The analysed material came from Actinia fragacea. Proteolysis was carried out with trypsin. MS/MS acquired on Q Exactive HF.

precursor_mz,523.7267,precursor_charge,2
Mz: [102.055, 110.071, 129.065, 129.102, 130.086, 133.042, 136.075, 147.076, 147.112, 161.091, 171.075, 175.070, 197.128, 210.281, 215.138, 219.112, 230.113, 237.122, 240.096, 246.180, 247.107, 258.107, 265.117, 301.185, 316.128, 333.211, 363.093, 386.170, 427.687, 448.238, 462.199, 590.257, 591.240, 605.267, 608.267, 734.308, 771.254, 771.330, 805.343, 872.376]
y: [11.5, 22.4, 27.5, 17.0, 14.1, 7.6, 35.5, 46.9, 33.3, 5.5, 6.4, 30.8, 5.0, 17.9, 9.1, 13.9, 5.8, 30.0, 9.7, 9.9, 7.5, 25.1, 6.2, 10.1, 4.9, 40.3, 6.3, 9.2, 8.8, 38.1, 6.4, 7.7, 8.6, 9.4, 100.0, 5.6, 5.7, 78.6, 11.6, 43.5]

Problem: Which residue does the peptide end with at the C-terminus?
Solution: Lysine (K).

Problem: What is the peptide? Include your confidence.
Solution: SSTYC(cam)N(deam)SVK
Posterior probability: 99%

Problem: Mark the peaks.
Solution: y1 at 147.112, y2 at 246.180, y3 at 333.211, y4 at 448.238, y5 at 608.267, y6 at 771.330, y6²⁺ at 386.170, y7 at 872.376, b2 at 175.070, y1-H2O at 129.102, y1-NH3 at 130.086, y5-H2O at 590.257, y5-NH3 at 591.240, y7-H2O²⁺ at 427.687, b3-H2O at 258.107, a2 at 147.076, internal-TY-CO at 237.122, internal-TY-H2O at 247.107, internal-TY at 265.117, internal-C(cam)N(deam)S at 363.093, imm. C(cam) at 133.042, imm. Y at 136.075

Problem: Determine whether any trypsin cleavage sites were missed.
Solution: No site was missed.